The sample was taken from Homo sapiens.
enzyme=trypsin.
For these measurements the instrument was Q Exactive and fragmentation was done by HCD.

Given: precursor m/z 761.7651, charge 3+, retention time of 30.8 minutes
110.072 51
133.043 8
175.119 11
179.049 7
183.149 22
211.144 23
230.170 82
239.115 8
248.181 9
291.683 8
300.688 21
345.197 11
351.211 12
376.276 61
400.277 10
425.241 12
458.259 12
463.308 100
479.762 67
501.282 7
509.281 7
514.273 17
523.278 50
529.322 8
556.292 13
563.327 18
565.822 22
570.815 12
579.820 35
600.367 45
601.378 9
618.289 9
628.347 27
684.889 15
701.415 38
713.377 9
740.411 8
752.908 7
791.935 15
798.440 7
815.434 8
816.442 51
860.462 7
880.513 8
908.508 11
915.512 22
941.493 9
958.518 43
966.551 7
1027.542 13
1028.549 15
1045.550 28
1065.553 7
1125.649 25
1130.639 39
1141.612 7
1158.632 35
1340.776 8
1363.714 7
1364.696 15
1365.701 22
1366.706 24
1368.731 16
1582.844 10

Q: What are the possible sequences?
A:
1. [+229.1629]-RETNLDSLPLVDTHSK[+229.1629] (99%)

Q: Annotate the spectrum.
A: 110.072 -> imm(H), 183.149 -> int. LP-CO, 211.144 -> int. LP, 230.170 -> cleaved tag, 239.115 -> int. TH, 291.683 -> y3-H2O++, 300.688 -> y3++, 351.211 -> y4++, 376.276 -> y1, 425.241 -> int. PLVD, 458.259 -> y6++, 463.308 -> y2, 479.762 -> b6++, 514.273 -> b7-H2O++, 523.278 -> b7++, 563.327 -> y8++, 570.815 -> b8-H2O++, 579.820 -> b8++, 600.367 -> y3, 628.347 -> b9++, 684.889 -> b10++, 701.415 -> y4, 713.377 -> b4-NH3, 791.935 -> b12++, 816.442 -> y5, 915.512 -> y6, 941.493 -> b6-NH3, 958.518 -> b6, 1027.542 -> b7-H2O, 1028.549 -> b7-H2O isotope, 1045.550 -> b7, 1125.649 -> y8, 1130.639 -> a8, 1141.612 -> b8-NH3, 1158.632 -> b8

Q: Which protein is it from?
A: Vimentin (VIM, P08670), residues 424 to 439.

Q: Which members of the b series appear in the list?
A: b6, b7, b8, b9, b10 and b12.